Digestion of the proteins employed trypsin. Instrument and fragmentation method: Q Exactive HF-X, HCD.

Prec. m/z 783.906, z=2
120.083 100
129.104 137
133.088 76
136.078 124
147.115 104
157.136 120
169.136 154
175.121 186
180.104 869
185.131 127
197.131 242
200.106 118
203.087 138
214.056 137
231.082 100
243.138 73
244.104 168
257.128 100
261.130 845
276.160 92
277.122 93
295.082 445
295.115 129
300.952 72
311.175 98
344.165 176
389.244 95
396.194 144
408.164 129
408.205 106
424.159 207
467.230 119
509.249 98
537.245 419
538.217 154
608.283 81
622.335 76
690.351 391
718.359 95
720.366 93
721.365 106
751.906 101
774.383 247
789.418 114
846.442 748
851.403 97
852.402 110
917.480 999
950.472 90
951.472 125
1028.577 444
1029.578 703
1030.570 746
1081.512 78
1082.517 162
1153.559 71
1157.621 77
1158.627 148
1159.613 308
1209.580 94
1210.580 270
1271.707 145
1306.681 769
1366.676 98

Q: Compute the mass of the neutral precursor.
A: It comes to 1565.797 Da, via (m/z − 1.00728) × 2.

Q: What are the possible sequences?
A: IM(ox)FEIAGVSEEVAR
Estimated confidence: secure, 99%

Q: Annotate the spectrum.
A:
917.480,y9
261.130,b2
1306.681,y12
846.442,y8
1030.570,y10
537.245,b4
690.351,y6
1159.613,y11
197.131,b2-CH4SO
424.159,int. M(ox)FE
175.121,y1
295.115,int. M(ox)F
185.131,int. IA
157.136,int. IA-CO
789.418,y7
721.365,b6
408.205,b3
751.906,prec-CH4SO++
120.083,imm(F)
509.249,a4
718.359,y13-H2O++
277.122,int. FE
243.138,int. EI
Looks chimeric with: QAGVGAMVMSEISER/2 at m/z 782.89, with b2 200.106, b3 257.128, y6 720.366, y7 851.403, y8 950.472, y9 1081.512, y11 1209.580